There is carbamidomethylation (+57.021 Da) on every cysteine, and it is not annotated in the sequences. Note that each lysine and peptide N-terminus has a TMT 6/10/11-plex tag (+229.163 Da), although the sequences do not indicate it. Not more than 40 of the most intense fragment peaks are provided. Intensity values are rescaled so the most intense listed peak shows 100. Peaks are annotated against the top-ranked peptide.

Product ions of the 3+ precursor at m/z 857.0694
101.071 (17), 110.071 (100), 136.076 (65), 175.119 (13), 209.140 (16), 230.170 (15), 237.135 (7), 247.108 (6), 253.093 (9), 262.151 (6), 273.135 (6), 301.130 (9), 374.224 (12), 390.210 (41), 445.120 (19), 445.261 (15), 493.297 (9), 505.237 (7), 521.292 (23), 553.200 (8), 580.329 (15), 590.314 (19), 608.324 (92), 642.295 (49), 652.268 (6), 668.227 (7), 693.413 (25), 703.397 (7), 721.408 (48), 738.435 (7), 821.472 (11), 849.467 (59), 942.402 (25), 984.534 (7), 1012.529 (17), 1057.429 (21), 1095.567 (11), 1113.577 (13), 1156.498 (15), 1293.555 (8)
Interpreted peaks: 175.12 y1, 262.15 y2, 390.21 y3, 505.24 y4, 642.30 y5, 942.40 y8, 1057.43 y9, 1156.50 y10, 1293.56 y11, 374.22 b2, 521.29 b3, 608.32 b4, 721.41 b5, 849.47 b6, 1012.53 b7, 1113.58 b8, 590.31 b4-H2O, 703.40 b5-H2O, 1095.57 b8-H2O, 493.30 a3, 580.33 a4, 693.41 a5, 821.47 a6, 984.53 a7, 209.14 internal HV-CO, 237.14 internal HV, 253.09 internal DH, 273.14 internal YH-CO, 301.13 internal YH, 101.07 immonium Q, 110.07 immonium H, 136.08 immonium Y, 230.17 intact tag
Suggested sequence: GSFSIQYTYHVDANDHDQSR [99%]
Monoisotopic mass: 2568.1832 Da
Error: +1.2 ppm
Share of listed intensity explained: 92%
Protein match: Semenogelin-1 (SEMG1, P04279)
Protein's organism: Homo sapiens

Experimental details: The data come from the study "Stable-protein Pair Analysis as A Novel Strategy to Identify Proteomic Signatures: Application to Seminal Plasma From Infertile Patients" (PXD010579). Species of origin: Homo sapiens. Recorded for this sample: material: seminal plasma. Protease: trypsin. Instrument and fragmentation method: LTQ Orbitrap Velos, HCD.